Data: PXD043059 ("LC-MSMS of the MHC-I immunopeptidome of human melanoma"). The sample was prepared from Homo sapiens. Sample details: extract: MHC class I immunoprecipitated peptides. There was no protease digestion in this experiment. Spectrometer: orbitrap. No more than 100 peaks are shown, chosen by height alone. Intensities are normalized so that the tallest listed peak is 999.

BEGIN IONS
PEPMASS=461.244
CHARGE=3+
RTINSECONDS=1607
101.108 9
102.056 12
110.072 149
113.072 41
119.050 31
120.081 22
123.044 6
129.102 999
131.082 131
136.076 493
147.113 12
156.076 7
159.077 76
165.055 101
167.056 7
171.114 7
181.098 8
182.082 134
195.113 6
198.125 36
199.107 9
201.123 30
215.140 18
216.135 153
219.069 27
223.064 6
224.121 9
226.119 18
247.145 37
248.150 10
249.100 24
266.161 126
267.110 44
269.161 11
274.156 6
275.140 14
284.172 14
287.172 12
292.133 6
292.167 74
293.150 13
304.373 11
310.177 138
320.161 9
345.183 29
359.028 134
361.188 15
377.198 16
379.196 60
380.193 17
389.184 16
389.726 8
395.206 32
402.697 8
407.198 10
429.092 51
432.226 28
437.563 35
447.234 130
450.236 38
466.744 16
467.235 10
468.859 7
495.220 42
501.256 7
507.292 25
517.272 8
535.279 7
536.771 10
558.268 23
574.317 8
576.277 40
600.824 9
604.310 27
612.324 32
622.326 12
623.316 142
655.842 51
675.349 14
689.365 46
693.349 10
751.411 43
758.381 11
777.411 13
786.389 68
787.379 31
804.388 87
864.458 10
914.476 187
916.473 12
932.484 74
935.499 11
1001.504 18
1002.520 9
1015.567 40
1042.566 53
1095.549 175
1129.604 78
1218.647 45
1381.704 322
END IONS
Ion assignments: 182.08 [y1]; 310.18 [y2]; 447.23 [y3]; 224.12 [y3++]; 576.28 [y4]; 689.37 [y5]; 345.18 [y5++]; 804.39 [y6]; 402.70 [y6++]; 932.48 [y7]; 466.74 [y7++]; 1095.55 [y8]; 612.32 [y9++]; 655.84 [y10++]; 437.56 [y10+++]; 159.08 [b2]; 287.17 [b3]; 450.24 [b4]; 693.35 [b6]; 536.77 [b9++]; 600.82 [b10++]; 292.17 [y2-H2O]; 293.15 [y2-NH3]; 558.27 [y4-H2O]; 786.39 [y6-H2O]; 914.48 [y7-H2O]; 269.16 [b3-H2O]; 432.23 [b4-H2O]; 675.35 [b6-H2O]; 395.21 [b7-NH3++]; 131.08 [a2]; 1381.70 [p]; 198.13 [int. SK-H2O]; 216.14 [int. SK]; 249.10 [int. EH-H2O]; 266.16 [int. HK]; 267.11 [int. EH]; 361.19 [int. SKY-H2O]; 379.20 [int. SKY]; 380.19 [int. LEH]; 495.22 [int. DLEH]; 507.29 [int. SKYK]; 101.11 [imm(K)]; 102.06 [imm(E)]; 110.07 [imm(H)]; 136.08 [imm(Y)]
Plausible peptides:
1) ASKYKDLEHKY 99%
Modifications: none; Monoisotopic mass: 1380.7038 Da; Bonds covered: 10 of 10; Protein match: Angiopoietin-related protein 2 (ANGPTL2, Q9UKU9); Organism: Homo sapiens; Observed mass: 1380.710 Da; Residues the ladder does not order: none